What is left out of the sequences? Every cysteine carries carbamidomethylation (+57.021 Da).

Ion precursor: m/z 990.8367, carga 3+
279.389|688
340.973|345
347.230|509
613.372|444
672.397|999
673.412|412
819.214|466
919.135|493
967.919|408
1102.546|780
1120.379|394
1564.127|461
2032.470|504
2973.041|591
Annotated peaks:
- y3, 347.230
- y6, 672.397
- y10, 1102.546
Best hit: EVNGFPVATPEQLMELIIDSDPDISLK - weak

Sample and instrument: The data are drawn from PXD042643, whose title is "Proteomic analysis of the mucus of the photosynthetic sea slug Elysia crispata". Source organism: Elysia crispata. The sample: material: mucus; time: adult. Cleaved with trypsin. Instrument = Q Exactive; fragmentation = HCD.